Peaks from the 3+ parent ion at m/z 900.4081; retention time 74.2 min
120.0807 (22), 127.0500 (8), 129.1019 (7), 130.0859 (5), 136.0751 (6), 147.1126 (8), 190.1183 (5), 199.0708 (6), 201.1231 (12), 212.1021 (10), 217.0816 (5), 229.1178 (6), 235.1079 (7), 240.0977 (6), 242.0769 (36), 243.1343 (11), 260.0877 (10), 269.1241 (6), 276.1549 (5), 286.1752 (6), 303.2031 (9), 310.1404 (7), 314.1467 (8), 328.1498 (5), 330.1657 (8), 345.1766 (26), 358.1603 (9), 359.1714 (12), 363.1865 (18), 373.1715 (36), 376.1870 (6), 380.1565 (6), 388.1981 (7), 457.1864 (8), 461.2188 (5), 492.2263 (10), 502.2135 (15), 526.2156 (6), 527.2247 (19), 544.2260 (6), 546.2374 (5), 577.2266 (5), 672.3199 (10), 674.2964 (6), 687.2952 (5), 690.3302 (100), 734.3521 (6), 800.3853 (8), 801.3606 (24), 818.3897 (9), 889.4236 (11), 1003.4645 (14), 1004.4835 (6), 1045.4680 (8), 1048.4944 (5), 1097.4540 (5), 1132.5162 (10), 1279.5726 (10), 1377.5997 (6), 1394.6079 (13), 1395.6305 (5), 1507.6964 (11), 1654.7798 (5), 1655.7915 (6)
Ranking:
1) [+43.0058]-TDLEQGPNFFLDFENAQPTESEK (99%)
PTMs: carbamylation on the N-terminus | Elemental formula: C118H171N29O44 | Precursor error: -0.4 ppm | Matched intensity: 77% | Cleavages seen: 17 of 22 | Protein: CYFIP-related Rac1 interactor B (CYRIB, Q9NUQ9) | Residues: 11-33 | Precursor neutral mass: 2698.202 Da
Fragment ions:
y1 +K: 147.1126
y2 +E: 276.1549
y3 +S: 363.1865
y4 +E: 492.2263
y6 +PT: 690.3302
y7 +Q: 818.3897
y8 +A: 889.4236
y9 +N: 1003.4645
y10 +E: 1132.5162
y11 +F: 1279.5726
y12 +D: 1394.6079
y13 +L: 1507.6964
b2 +[+43.0058]-TD: 260.0877
b3 +L: 373.1715
b4 +E: 502.2135
b6 +QG: 687.2952
b9 +PNF: 1045.4680
y1-H2O: 129.1019
y1-NH3: 130.0859
y6-H2O: 672.3199
y7-H2O: 800.3853
y7-NH3: 801.3606
b2-H2O: 242.0769
a3: 345.1766
internal-ES-H2O: 199.0708
internal-DL-CO: 201.1231
internal-PN: 212.1021
internal-ES: 217.0816
internal-DL: 229.1178
internal-LE: 243.1343
internal-GPN: 269.1241
internal-PTE-H2O: 310.1404
internal-NAQ: 314.1467
internal-PTE: 328.1498
internal-DLE: 358.1603
internal-PNF: 359.1714
internal-FLD: 376.1870
internal-PTESE: 544.2260
internal-PNFFLD: 734.3521
Imm-F: 120.0807

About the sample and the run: Sample species: Homo sapiens. Recorded for this sample: clinical group: histologically normal; time: adult; material: monocytes; extract: basic reversed-phase peptide fractionation; method: basic reversed-phase fractionation, LTQ Orbitrap Elite; fraction: 08. Ions fragmented via HCD.